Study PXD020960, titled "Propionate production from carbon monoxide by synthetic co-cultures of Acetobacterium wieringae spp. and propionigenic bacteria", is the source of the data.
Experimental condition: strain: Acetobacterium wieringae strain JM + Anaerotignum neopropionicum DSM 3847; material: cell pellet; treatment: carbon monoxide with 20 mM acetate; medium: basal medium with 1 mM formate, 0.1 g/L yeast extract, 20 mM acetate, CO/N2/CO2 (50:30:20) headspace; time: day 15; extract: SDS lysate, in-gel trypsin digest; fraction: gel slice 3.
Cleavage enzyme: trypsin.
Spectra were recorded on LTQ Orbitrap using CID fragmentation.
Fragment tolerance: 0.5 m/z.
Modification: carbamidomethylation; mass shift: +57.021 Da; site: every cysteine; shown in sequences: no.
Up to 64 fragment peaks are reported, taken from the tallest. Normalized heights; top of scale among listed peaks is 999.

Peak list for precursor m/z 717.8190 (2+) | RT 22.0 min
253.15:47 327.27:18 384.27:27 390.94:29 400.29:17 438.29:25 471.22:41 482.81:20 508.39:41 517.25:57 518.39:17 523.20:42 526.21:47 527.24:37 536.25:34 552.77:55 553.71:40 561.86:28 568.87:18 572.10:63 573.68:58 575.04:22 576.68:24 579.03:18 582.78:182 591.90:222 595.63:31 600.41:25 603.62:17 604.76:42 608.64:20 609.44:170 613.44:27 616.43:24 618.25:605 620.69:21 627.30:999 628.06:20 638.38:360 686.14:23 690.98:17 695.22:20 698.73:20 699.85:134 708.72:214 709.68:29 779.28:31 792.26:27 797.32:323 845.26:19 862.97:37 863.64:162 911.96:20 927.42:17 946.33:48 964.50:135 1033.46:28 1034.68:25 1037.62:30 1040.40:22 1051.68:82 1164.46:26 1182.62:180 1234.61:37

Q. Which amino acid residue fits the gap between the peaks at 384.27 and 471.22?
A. The gap comes to 86.95. The residue that fits is serine (S), residue mass 87.03.

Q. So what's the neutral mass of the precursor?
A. Computed: 1433.623 Da. Method: (m/z − 1.00728) × 2.

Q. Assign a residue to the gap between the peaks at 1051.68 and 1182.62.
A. The gap equals 130.94 and corresponds to methionine (M), which has a residue mass of 131.04.

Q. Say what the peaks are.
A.
y2: 253.15
y3: 384.27
y4: 471.22
b5: 523.20
y5: 572.10
b12-18^2+: 582.78
b12^2+: 591.90
y12^2+: 618.25
b13^2+: 627.30
b6: 638.38
p-18^2+: 708.72
y8-18: 779.28
b8: 792.26
y8: 797.32
b9: 863.64
b10-18: 946.33
b10: 964.50
b11-18: 1033.46
y10: 1040.40
b11: 1051.68
b12-18: 1164.46
b12: 1182.62
y12: 1234.61

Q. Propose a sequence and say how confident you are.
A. SIGHQDPGATSMAY - firm, 99%

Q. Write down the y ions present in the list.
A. y2, y3, y4, y5, y8, y10 and y12.

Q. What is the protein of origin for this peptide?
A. phosphoenolpyruvate--glycerone phosphotransferase (dhaL_1, A0A1F2PKU8, Acetobacterium wieringae), residues 185 to 198 (not unique: other genes encoding it, 1).

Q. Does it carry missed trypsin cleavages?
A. No site was missed.

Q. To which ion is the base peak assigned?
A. Identity of m/z 627.30: b13^2+ - the first 13 residues (SIGHQDPGATSMA), charge 2+.